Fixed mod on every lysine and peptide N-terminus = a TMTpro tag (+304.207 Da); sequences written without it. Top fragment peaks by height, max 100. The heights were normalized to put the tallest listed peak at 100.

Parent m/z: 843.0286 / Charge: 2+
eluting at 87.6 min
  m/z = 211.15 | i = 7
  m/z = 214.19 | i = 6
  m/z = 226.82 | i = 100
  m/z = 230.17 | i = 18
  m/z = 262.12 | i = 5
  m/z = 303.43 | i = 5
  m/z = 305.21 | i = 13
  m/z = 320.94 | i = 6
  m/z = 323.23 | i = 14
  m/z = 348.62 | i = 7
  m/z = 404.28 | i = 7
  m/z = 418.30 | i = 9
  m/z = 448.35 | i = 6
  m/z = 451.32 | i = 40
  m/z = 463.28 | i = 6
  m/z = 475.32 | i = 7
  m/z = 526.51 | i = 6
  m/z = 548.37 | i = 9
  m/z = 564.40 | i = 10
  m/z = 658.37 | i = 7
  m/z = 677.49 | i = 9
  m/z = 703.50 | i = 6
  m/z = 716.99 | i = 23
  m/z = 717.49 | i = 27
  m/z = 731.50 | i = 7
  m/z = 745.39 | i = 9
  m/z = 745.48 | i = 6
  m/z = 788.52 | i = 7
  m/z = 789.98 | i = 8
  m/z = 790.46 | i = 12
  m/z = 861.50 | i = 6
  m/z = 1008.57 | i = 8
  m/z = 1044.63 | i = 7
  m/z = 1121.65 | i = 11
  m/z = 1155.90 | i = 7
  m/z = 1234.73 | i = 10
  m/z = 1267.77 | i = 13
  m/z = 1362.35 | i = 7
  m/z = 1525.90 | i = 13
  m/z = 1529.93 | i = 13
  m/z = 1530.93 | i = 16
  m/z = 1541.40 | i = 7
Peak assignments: y1+ = 451.32, y2+ = 564.40, y3+ = 677.49, y9+ = 1267.77, b1+ = 418.30, b2+ = 475.32, b5+ = 790.46, b6+ = 861.50, b7+ = 1008.57, b8+ = 1121.65, b9+ = 1234.73, tag ion = 305.21
What it could be: {"LGLSDAFLIK": "99%"}
Modifications: only the fixed ones | Share of listed intensity explained: 28% | Bonds covered: 7 of 9 | Measured neutral mass: 1684.043 Da | Order not fixed by the main ion series: L3-D5

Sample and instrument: enzyme=trypsin. Measurements were performed with Orbitrap Fusion Lumos as the instrument.